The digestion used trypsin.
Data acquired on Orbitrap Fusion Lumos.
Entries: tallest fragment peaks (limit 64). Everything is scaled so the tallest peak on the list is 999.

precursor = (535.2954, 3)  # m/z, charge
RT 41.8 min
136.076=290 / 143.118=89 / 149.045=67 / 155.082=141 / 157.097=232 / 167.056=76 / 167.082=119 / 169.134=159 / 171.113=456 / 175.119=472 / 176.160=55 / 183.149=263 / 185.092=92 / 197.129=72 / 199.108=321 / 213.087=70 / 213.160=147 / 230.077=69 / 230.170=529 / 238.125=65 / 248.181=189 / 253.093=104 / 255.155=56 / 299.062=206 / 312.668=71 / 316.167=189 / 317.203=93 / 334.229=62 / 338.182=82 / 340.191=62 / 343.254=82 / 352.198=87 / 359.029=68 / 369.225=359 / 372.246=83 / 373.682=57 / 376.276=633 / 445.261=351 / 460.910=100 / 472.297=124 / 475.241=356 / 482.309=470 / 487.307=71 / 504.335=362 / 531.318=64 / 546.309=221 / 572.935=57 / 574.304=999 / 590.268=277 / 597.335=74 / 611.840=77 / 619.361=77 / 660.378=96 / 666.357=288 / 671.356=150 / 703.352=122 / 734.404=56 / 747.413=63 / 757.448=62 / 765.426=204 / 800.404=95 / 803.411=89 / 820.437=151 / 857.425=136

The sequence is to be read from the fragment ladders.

With m/z 535.2954 and charge 3+, the precursor has a neutral mass of 1602.864 Da.

y ladder from the C-terminus, baseline water + proton = 19.018:
y1 376.276: +357.258 = K(+229.16)
y2 504.335: +128.059 = Q
y3 619.361: +115.026 = D
y5 820.437: +201.076 = a mass that would fit N + S
From the last y ion to the intact peptide (MH+): 783.43 = a gap (residues unknown)

For the b series, read from the N-terminus and start from a proton (1.007):
b1 317.203: +316.196 = S with the terminal +229.16
b2 445.261: +128.058 = Q
b3 574.304: +129.043 = E
b4 671.356: +97.052 = P

b 671.356 plus y 820.437 differs from the neutral mass plus two protons by 113.09 = L/I

Sequence with mass gaps: [TMT6plex]-SQEPL[gap 201.076]DQK[TMT6plex]. I and L are not distinguished.

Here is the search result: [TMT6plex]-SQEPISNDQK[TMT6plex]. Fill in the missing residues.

201.076 = SN (calculated 201.075)
Calculated mass 1602.862 Da; observed 1602.864 Da.

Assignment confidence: confident
Marked peaks:
- 230.170: intact tag
- 317.203: b1
- 376.276: y1
- 445.261: b2
- 487.307: y2-NH3
- 504.335: y2
- 546.309: a3
- 574.304: b3
- 619.361: y3
- 671.356: b4
- 803.411: y5-NH3
- 820.437: y5